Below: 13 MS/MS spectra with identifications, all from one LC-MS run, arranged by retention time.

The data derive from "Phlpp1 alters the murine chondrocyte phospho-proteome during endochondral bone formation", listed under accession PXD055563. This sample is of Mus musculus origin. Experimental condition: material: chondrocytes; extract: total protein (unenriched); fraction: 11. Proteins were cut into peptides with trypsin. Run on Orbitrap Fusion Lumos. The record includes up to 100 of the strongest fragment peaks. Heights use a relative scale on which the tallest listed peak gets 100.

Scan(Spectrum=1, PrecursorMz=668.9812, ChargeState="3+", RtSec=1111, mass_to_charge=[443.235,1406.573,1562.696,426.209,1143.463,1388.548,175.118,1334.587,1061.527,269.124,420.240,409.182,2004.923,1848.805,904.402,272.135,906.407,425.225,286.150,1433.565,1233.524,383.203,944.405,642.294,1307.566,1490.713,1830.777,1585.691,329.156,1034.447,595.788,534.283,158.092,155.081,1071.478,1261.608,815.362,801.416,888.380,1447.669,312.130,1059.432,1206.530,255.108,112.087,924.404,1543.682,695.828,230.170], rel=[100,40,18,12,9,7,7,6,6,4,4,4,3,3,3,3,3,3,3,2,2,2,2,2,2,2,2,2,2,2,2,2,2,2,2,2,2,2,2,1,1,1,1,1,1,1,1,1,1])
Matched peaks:
- 112.087: Imm-R-NH3
- 155.081: internal PG
- 158.092: y1-NH3
- 175.118: y1
- 269.124: internal PGN
- 272.135: y2-NH3
- 329.156: y3-NH3
- 420.240: b1
- 425.225: y4-H2O
- 426.209: y4-NH3
- 443.235: y4
- 534.283: b2
- 595.788: b7++
- 695.828: b9++
- 801.416: b4-NH3
- 815.362: y8
- 944.405: y9
- 1059.432: y10
- 1061.527: b6
- 1261.608: b8
- 1447.669: b10
- 1562.696: b11
- 1585.691: y14
- 2004.923: p
Ranking:
- (tmtpro)-DNQRQDEAEGDPGNR, 0.99

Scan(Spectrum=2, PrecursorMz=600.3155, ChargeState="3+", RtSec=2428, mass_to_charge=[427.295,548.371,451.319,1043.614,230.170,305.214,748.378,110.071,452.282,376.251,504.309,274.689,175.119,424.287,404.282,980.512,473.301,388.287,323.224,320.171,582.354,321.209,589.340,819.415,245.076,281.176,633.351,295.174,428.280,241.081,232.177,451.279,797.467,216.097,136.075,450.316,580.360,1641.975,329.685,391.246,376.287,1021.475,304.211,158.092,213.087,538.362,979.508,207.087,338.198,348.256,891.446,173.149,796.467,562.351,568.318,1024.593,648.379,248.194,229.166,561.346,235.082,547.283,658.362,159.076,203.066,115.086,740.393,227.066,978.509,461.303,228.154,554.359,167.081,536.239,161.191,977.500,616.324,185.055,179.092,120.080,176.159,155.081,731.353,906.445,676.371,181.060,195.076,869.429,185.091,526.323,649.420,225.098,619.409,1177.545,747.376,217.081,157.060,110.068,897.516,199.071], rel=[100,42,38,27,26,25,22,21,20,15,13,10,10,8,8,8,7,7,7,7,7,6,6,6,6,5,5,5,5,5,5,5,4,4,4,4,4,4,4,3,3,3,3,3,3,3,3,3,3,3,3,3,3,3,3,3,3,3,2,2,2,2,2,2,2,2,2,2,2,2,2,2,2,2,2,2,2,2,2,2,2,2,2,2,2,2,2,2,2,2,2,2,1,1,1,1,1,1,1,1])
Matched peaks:
- 274.689: y2++
- 305.214: whole tag
- 348.256: a1
- 376.251: b1
- 451.319: y1
- 504.309: b2
- 548.371: y2
- 616.324: b3-NH3
- 633.351: b3
- 649.420: y3
- 731.353: b4-NH3
- 748.378: b4
- 819.415: b5
- 906.445: b6
- 980.512: y6
- 1021.475: b7
Ranking:
- (tmtpro)-AQEDASDETPK(tmtpro), 0.99

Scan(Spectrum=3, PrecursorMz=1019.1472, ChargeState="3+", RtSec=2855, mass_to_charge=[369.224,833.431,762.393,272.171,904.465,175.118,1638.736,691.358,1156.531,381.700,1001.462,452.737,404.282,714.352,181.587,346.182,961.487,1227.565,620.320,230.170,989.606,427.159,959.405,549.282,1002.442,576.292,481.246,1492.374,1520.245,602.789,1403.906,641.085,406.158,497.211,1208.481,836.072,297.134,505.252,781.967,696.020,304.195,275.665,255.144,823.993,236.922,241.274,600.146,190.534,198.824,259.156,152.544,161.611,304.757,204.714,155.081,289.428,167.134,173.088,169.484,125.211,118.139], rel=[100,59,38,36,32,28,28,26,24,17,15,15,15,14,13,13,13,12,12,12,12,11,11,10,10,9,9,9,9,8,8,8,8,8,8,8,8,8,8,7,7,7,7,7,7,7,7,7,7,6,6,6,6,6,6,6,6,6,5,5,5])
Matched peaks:
- 155.081: internal PG
- 175.118: y1
- 255.144: y2-NH3
- 272.171: y2
- 549.282: b2
- 620.320: b3
- 691.358: b4
- 714.352: y8
- 762.393: b5
- 833.431: b6
- 904.465: b7
- 961.487: b8
- 1156.531: y14
- 1227.565: y15
- 1638.736: y19
Ranking:
- (tmtpro)-DEAAAAAGGEGAAAPGEQAGGAGAEGAAGGEPR, 0.90

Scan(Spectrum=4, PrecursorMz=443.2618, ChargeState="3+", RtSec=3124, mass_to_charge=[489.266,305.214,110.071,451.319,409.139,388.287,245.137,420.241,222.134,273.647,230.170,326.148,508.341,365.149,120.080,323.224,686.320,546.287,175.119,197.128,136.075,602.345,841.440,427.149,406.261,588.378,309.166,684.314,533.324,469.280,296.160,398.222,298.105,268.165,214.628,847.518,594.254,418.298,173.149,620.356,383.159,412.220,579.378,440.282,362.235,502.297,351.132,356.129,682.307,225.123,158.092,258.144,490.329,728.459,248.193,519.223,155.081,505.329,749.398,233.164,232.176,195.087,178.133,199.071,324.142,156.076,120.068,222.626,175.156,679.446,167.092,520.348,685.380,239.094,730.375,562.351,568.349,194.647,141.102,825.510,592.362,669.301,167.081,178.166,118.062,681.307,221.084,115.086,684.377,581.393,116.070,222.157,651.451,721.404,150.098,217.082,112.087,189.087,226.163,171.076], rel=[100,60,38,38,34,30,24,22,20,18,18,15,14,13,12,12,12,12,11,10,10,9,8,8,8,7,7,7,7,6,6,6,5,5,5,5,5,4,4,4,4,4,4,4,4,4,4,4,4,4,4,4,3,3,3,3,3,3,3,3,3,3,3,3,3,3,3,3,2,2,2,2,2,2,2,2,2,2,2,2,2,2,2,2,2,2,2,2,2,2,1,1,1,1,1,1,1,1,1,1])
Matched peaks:
- 226.163: y1++
- 305.214: whole tag
- 420.241: b1
- 451.319: y1
- 490.329: y2-H2O
- 505.329: a2
- 508.341: y2
- 533.324: b2
- 562.351: y3-NH3
- 579.378: y3
- 592.362: a3
- 602.345: b3-H2O
- 620.356: b3
- 721.404: a4
- 749.398: b4
Ranking:
- (tmtpro)-DLSEAGK(tmtpro), 0.90

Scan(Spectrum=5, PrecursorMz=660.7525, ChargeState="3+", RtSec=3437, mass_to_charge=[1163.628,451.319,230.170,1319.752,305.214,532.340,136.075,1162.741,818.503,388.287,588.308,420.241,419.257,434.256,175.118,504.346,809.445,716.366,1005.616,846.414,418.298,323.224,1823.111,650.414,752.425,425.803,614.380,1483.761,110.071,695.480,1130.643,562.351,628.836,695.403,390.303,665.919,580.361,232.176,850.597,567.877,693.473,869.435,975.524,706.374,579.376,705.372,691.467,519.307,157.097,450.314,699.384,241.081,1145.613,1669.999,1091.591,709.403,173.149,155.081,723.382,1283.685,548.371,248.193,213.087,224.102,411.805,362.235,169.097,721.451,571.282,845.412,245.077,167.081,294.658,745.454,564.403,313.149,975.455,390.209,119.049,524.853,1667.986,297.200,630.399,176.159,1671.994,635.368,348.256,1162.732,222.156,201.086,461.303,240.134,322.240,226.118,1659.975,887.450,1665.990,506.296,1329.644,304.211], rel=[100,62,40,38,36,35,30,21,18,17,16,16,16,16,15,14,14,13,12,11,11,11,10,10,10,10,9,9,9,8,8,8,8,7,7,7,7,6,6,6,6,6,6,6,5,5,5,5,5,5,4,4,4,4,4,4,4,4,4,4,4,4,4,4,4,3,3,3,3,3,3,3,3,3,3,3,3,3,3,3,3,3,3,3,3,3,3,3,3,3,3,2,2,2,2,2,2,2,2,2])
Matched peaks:
- 305.214: whole tag
- 390.303: a1
- 418.298: b1
- 425.803: b2++
- 451.319: y1
- 524.853: b4++
- 562.351: y2-NH3
- 579.376: y2
- 630.399: b6++
- 650.414: y3
- 665.919: b7++
- 721.451: y4
- 818.503: y5
- 850.597: b2
- 1130.643: y8
- 1162.741: b5
Ranking:
- (tmtpro)-LK(tmtpro)PTNPAAQK(tmtpro), 0.99

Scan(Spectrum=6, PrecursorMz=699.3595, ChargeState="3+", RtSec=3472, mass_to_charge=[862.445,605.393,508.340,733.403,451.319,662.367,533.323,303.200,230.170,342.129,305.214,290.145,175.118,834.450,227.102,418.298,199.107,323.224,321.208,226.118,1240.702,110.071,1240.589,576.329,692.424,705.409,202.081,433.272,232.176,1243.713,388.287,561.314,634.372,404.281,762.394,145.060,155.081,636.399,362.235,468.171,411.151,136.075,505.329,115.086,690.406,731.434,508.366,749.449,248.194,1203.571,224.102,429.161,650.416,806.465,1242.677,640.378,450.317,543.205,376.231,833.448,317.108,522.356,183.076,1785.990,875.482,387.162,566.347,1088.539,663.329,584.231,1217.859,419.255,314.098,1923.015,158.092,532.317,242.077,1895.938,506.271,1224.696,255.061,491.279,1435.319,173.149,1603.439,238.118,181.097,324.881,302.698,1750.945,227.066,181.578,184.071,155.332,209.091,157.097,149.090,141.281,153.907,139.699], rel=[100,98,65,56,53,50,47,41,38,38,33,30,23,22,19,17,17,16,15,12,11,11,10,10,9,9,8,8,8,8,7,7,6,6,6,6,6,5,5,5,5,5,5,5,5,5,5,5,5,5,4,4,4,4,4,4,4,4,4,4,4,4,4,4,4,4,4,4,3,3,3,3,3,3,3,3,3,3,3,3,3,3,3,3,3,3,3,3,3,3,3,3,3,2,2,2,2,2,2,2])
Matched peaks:
- 145.060: internal SG
- 155.081: internal PG
- 184.071: internal SGG-H2O
- 199.107: internal EP-CO
- 202.081: internal SGG
- 209.091: internal EP-H2O
- 227.102: internal EP
- 303.200: y3++
- 305.214: whole tag
- 317.108: internal DSGG
- 342.129: internal PED
- 418.298: b1
- 429.161: internal PEDS
- 451.319: y1
- 505.329: a2
- 508.340: y2
- 533.323: b2
- 543.205: internal PEDSGG
- 605.393: y3
- 634.372: a3
- 662.367: b3
- 692.424: y4
- 705.409: a4
- 731.434: y5-H2O
- 733.403: b4
- 749.449: y5
- 806.465: y6
- 834.450: a5
- 862.445: b5
- 875.482: y7-H2O
- 1088.539: b7
- 1203.571: b8
Ranking:
- (tmtpro)-LDEAEPEDSGGSPGK(tmtpro), 0.99

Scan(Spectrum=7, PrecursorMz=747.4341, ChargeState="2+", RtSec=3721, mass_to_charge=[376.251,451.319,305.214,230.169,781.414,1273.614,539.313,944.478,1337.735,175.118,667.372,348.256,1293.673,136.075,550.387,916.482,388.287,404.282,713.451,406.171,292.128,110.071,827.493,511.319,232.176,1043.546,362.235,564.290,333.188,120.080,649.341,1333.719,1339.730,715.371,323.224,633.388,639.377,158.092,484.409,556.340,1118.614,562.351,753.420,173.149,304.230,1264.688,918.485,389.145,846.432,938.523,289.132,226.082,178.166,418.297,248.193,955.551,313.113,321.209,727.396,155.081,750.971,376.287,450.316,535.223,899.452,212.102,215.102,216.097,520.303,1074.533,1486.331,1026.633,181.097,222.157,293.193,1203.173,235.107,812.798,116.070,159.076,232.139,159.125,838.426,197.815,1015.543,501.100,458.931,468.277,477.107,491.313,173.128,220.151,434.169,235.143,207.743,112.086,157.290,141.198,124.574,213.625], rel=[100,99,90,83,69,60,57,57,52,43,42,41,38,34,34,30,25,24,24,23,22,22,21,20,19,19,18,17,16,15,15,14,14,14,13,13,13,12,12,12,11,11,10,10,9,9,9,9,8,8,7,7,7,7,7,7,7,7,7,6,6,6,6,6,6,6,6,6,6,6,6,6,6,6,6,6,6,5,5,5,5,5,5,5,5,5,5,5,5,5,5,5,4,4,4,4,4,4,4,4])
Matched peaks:
- 136.075: Imm-Y
- 305.214: whole tag
- 348.256: a1
- 376.251: b1
- 406.171: internal YQN
- 451.319: y1
- 511.319: a2
- 539.313: b2
- 550.387: y2
- 639.377: a3
- 667.372: b3
- 713.451: y3
- 753.420: a4
- 781.414: b4
- 827.493: y4
- 916.482: a5
- 938.523: y5-NH3
- 944.478: b5
- 955.551: y5
- 1043.546: b6
- 1118.614: y6
Ranking:
- (tmtpro)-AYQNYVK(tmtpro), 0.99

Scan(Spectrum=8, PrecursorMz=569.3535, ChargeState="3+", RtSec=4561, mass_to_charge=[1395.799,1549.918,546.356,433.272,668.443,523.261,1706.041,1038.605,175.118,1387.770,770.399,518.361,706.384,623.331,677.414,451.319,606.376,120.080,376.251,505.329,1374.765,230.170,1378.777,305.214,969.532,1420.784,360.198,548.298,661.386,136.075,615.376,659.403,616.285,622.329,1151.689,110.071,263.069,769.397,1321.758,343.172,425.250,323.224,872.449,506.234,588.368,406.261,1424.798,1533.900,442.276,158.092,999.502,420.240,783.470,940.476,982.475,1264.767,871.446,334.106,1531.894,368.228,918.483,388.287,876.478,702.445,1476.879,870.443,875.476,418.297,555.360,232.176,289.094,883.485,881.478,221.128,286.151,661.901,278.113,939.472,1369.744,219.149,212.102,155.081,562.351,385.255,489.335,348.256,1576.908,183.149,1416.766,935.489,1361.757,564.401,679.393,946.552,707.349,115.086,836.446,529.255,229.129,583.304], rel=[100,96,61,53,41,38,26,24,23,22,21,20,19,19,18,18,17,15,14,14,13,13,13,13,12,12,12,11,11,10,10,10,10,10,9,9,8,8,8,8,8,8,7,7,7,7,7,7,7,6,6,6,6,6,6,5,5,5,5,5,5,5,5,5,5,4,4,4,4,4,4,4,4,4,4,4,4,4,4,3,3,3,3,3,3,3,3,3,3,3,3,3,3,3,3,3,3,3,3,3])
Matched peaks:
- 158.092: y1-NH3
- 175.118: y1
- 305.214: whole tag
- 368.228: y3-NH3
- 385.255: y3
- 425.250: y4-NH3
- 442.276: y4
- 555.360: y5
- 668.443: y6
- 783.470: y7
- 969.532: y9
- 1038.605: b4
- 1151.689: b5
- 1264.767: b6
- 1706.041: p
Ranking:
- (tmtpro)-K(tmtpro)GEDILGPLR, 0.90

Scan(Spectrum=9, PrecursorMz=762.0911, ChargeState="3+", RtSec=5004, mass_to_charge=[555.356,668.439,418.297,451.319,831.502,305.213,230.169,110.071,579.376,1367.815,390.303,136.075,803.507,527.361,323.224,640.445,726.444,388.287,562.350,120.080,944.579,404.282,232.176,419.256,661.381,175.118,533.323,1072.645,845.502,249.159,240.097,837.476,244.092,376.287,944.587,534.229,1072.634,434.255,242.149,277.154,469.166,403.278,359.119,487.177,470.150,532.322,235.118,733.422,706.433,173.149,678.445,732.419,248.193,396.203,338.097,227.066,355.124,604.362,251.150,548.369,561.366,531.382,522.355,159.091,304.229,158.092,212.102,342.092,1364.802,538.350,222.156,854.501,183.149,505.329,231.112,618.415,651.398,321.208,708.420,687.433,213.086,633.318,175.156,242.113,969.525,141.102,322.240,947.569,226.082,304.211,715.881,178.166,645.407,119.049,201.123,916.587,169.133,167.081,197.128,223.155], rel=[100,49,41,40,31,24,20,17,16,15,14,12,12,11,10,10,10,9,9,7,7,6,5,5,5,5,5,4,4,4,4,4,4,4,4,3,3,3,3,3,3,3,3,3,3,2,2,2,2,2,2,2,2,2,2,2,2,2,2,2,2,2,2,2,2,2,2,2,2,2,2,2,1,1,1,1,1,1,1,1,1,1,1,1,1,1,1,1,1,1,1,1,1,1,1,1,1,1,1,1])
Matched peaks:
- 110.071: Imm-H
- 120.080: Imm-F
- 136.075: Imm-Y
- 223.155: internal HL-CO
- 242.149: internal IQ
- 244.092: internal QD
- 249.159: internal LY-CO
- 251.150: internal HL
- 277.154: internal LY
- 305.213: whole tag
- 359.119: internal QDD
- 390.303: a1
- 418.297: b1
- 451.319: y1
- 487.177: internal QQDD
- 527.361: a2
- 555.356: b2
- 561.366: y2-H2O
- 562.350: y2-NH3
- 579.376: y2
- 640.445: a3
- 668.439: b3
- 715.881: b9++
- 726.444: y3
- 803.507: a4
- 831.502: b4
- 837.476: y4-NH3
- 854.501: y4
- 916.587: a5
- 944.587: b5
- 969.525: y5
- 1072.645: b6
Ranking:
- (tmtpro)-IHLYIQQDDQFQK(tmtpro), 0.99
Probable second peptide in the scan: (tmtpro)-NLEAIVQK(tmtpro) [z=2] - b3 661.381, y3 678.445, b4 732.419, b5 845.502, b7 1072.634

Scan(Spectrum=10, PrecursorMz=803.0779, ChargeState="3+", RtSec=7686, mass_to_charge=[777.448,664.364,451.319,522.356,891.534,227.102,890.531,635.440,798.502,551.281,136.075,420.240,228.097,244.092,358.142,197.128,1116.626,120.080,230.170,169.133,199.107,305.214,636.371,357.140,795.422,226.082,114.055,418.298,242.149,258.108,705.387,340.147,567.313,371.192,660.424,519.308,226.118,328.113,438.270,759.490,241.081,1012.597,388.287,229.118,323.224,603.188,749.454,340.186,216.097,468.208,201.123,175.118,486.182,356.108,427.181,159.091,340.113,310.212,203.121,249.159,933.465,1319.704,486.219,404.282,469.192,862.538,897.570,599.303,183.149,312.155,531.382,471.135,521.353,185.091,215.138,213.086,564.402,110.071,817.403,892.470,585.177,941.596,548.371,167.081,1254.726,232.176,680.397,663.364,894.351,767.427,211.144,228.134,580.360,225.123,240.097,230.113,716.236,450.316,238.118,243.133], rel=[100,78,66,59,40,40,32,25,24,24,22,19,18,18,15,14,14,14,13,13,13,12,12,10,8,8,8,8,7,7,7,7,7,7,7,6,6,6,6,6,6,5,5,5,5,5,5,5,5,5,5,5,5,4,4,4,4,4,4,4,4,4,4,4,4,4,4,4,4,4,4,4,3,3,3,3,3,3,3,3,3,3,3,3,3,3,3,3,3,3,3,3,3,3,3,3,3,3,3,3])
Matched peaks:
- 114.055: b1
- 136.075: Imm-Y
- 228.097: b2
- 305.214: whole tag
- 310.212: internal PVI
- 312.155: internal DPV
- 328.113: internal DDP
- 340.113: b3-NH3
- 357.140: b3
- 371.192: internal IQE
- 427.181: internal DDPV
- 438.270: internal PVIQ
- 451.319: y1
- 486.182: b4
- 486.219: internal QEID
- 522.356: y2
- 567.313: internal PVIQE
- 635.440: y3
- 680.397: internal PVIQEI
- 716.236: b6
- 798.502: y4
- 894.351: b8-H2O
- 897.570: y5
- 1012.597: y6
- 1254.726: y8
Ranking:
- (ac)-ANEEDDPVIQEIDVYLAK(tmtpro), 0.99

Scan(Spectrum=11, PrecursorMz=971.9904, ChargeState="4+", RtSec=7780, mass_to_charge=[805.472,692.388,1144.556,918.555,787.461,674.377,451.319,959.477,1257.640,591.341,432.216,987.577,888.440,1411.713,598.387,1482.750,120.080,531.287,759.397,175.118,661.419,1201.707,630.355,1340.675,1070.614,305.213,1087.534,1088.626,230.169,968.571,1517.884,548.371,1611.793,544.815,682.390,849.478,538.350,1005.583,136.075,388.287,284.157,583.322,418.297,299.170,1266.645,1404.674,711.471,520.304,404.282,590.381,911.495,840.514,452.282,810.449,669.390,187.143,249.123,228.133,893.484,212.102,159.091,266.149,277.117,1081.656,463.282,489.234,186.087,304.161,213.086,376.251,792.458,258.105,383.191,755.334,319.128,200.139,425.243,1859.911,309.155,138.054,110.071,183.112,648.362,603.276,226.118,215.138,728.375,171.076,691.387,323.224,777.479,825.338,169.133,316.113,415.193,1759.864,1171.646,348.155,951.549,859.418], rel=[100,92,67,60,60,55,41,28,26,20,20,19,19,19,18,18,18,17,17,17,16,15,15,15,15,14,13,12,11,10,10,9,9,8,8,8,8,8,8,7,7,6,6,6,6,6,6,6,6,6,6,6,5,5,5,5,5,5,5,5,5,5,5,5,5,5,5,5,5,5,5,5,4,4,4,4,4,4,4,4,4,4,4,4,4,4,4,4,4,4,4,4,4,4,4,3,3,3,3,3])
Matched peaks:
- 120.080: Imm-F
- 175.118: y1
- 266.149: y4++
- 299.170: internal LAN
- 304.161: y2
- 305.213: whole tag
- 316.113: internal EGE
- 348.155: internal FEA
- 376.251: b1
- 415.193: y3-NH3
- 432.216: y3
- 463.282: b2
- 520.304: b3
- 531.287: y4
- 591.341: b4
- 630.355: y5
- 759.397: y6
- 888.440: y7
- 959.477: y8
- 1087.534: y9
- 1144.556: y10
- 1257.640: y11
Ranking:
- (tmtpro)-ASGASILSTLANLEGEETFEATMLGQAEEVVQER, 0.85
Probable second peptide in the scan: (tmtpro)-TAIAMGM(ox)AQALGPDTPFTAIAGSEIFSLEMSK(tmtpro) [z=4] - y1 451.319, y2 538.350, b3 590.381, b4 661.419, y3 669.390, b5 792.458, b6 849.478, b10 1266.645

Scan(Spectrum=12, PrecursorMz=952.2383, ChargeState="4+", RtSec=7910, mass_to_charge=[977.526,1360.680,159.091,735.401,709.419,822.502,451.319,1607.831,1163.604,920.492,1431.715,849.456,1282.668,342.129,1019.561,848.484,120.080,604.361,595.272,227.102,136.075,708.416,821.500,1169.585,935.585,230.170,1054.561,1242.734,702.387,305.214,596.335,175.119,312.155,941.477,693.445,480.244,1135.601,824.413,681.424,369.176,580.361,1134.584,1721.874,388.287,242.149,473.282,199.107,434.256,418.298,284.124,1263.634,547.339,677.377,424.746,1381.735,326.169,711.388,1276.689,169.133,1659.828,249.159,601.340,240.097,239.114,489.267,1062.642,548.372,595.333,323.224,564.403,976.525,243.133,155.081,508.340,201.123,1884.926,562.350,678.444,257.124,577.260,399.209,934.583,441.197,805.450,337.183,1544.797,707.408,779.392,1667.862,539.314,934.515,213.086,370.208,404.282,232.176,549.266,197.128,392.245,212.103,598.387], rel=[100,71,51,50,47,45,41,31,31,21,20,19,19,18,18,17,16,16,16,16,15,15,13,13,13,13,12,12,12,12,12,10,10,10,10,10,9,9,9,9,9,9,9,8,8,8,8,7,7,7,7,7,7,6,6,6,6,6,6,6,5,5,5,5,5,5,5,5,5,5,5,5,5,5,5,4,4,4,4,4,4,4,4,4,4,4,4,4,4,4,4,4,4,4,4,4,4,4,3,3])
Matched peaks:
- 120.080: Imm-F
- 136.075: Imm-Y
- 155.081: internal GP
- 159.091: Imm-W
- 169.133: internal PV-CO
- 175.119: y1
- 197.128: internal PV
- 199.107: internal PE-CO
- 213.086: internal DP
- 227.102: internal PE
- 242.149: internal LQ
- 243.133: internal IE
- 284.124: internal PEG
- 305.214: whole tag
- 312.155: internal PVD
- 326.169: internal LDP
- 342.129: internal DPE
- 369.176: internal GPVD
- 434.256: b1
- 441.197: internal PEDV
- 473.282: y4
- 480.244: internal PEGPV
- 547.339: b2
- 595.272: internal PEGPVD
- 601.340: y5
- 604.361: b3
- 702.387: y6
- 707.408: a4
- 735.401: b4
- 848.484: b5
- 849.456: y7
- 920.492: y8
- 977.526: b6
- 1019.561: y9
- 1134.584: y10
- 1163.604: b7
- 1263.634: y11
- 1276.689: b8
- 1360.680: y12
- 1431.715: y13
- 1544.797: y14
- 1659.828: y15
- 1667.862: b11
Ranking:
- (tmtpro)-ELGMIEWIYLDPEGPVDLAPEDVAFTQGLQR, 0.99

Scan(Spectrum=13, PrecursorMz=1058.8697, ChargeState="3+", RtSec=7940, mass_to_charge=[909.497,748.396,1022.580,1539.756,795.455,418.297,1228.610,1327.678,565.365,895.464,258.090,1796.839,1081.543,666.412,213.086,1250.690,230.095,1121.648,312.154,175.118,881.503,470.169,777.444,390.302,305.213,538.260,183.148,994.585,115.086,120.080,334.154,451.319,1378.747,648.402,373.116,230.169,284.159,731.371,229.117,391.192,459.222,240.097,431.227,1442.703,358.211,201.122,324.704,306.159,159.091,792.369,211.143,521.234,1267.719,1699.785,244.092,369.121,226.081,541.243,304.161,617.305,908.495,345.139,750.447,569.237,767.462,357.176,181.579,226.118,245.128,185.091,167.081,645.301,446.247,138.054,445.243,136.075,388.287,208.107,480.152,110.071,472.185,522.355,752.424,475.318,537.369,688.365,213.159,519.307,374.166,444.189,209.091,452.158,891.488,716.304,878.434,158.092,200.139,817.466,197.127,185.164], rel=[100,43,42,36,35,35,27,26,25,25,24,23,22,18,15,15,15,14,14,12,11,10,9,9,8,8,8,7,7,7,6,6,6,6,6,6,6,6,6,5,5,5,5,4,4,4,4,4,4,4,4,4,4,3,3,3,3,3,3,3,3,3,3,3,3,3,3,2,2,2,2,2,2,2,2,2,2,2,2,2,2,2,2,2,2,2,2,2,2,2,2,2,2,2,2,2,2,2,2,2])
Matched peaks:
- 120.080: Imm-F
- 158.092: y1-NH3
- 159.091: Imm-W
- 175.118: y1
- 183.148: internal PI-CO
- 185.091: internal PD-CO
- 185.164: internal IV-CO
- 201.122: internal VE-CO
- 211.143: internal PI
- 213.086: internal PD
- 213.159: internal IV
- 226.081: internal EN-H2O
- 226.118: internal QP
- 229.117: internal VE
- 230.095: internal PC(cam)-CO
- 244.092: internal EN
- 245.128: internal FP
- 258.090: internal PC(cam)
- 304.161: y2
- 305.213: whole tag
- 306.159: internal FW-CO
- 312.154: internal PDV
- 334.154: internal FW
- 345.139: internal TEN
- 357.176: internal ENI
- 358.211: internal FPI
- 373.116: internal C(cam)PD
- 374.166: y3-NH3
- 390.302: a1
- 391.192: y3
- 418.297: b1
- 445.243: internal PIFS
- 459.222: internal PDVF
- 470.169: internal PC(cam)PD
- 472.185: internal C(cam)PDV
- 521.234: y4-NH3
- 537.369: a2
- 538.260: y4
- 565.365: b2
- 569.237: internal PC(cam)PDV
- 645.301: internal PDVFW
- 648.402: b3-H2O
- 666.412: b3
- 716.304: internal PC(cam)PDVF
- 731.371: y6-NH3
- 748.396: y6
- 767.462: a4
- 777.444: b4-H2O
- 792.369: internal PDVFWF
- 795.455: b4
- 878.434: y7-NH3
- 881.503: a5
- 891.488: b5-H2O
- 895.464: y7
- 909.497: b5
- 994.585: a6
- 1022.580: b6
- 1081.543: y8
- 1121.648: b7
- 1228.610: y9
- 1250.690: b8
- 1327.678: y10
- 1378.747: b9
- 1442.703: y11
- 1539.756: y12
- 1699.785: y13
- 1796.839: y14
Ranking:
- (tmtpro)-IFTENIVEQPC(cam)PDVFWFPIFSER, 0.99